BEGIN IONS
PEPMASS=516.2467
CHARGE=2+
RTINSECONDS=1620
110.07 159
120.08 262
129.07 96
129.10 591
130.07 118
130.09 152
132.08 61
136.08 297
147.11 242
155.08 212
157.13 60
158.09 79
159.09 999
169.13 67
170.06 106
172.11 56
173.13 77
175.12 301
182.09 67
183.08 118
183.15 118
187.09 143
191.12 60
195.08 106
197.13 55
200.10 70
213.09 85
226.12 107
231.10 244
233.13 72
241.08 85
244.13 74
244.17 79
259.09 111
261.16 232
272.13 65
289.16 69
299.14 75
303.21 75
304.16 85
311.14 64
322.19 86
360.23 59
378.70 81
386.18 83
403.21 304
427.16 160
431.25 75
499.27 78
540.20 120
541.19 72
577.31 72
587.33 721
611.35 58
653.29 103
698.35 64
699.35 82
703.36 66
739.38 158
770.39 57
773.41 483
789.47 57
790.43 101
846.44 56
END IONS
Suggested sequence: EEWALNNR
Conf.: very high, 99%
Chemical formula: C44H66N14O15 | Mass error: -4.2 ppm | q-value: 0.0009 | Observed mass: 1030.479 Da | Residues whose order the peaks leave open: A4-L5
Annotated peaks: y1 175.12 | y2 289.16 | y3 403.21 | y5 587.33 | y6 773.41 | b2 259.09 | y1-NH3 158.09 | y2-NH3 272.13 | y3-NH3 386.18 | y4-NH3 499.27 | y6-NH3++ 378.70 | b2-H2O 241.08 | b3-H2O 427.16 | a2 231.10 | imm(W) 159.09

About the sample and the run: Peptides were produced with trypsin as the protease. The data were collected using HCD fragmentation.